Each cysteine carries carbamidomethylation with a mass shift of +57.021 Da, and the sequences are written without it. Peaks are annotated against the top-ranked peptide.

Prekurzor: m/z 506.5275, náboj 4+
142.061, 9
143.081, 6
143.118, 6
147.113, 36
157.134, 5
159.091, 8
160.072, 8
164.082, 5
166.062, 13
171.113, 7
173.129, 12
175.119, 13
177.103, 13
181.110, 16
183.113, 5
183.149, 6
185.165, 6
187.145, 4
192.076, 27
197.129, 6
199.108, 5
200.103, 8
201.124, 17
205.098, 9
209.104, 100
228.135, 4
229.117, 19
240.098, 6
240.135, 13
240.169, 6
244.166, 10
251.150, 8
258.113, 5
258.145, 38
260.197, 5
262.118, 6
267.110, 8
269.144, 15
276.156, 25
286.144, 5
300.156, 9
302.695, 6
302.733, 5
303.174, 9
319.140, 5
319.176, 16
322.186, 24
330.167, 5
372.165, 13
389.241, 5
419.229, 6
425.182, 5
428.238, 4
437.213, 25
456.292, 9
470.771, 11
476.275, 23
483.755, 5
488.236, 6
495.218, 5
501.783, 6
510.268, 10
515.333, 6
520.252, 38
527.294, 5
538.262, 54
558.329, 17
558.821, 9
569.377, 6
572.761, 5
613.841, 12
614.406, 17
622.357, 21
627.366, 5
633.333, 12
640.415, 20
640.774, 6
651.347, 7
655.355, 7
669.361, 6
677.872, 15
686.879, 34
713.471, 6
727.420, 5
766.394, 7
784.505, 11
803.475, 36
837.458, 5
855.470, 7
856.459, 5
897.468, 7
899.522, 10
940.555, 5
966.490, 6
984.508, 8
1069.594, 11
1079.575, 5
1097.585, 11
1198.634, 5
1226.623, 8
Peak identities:
mz,ion
147.113,y1 +K
276.156,y2 +E
389.241,y3 +I
476.275,y4 +S
501.783,y8^2+
558.329,y9^2+ +L
622.357,y10^2+ +Q
686.879,y11^2+ +E
209.104,b2 +AH
322.186,b3 +L
437.213,b4 +D
538.262,b5 +T
651.347,b6 +I
258.145,y2-H2O
613.841,y10-NH3^2+
677.872,y11-H2O^2+
520.252,b5-H2O
633.333,b6-H2O
181.110,a2
510.268,a5
173.129,int(IS-CO)
183.113,int(IS-H2O)
201.124,int(IS)
229.117,int(LD)
251.150,int(HL)
330.167,int(LDT)
527.294,int(EQLR)
Putative IDs:
* AHLDTIEQLREQISIEK: very strong
Monoisotopic mass: 2022.0746 Da
Error: +3.1 ppm
Intensity explained: 49%
Cleavages seen: 12 of 16
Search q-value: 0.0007
Source protein: Ribosome-binding protein 1 (tcc-1, Q9GRZ9)
Location: 443-459
Taxon: Caenorhabditis elegans
Neutral mass: 2022.081 Da
Order not shown by the fragments: A1-H2, R10-I13

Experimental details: Species listed for the study: Caenorhabditis elegans and Homo sapiens. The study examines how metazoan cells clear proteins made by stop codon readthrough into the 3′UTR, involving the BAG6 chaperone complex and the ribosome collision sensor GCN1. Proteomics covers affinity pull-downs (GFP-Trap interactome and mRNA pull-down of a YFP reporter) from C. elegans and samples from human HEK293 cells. Digestion of the proteins employed trypsin. Acquired on Q Exactive HF with HCD.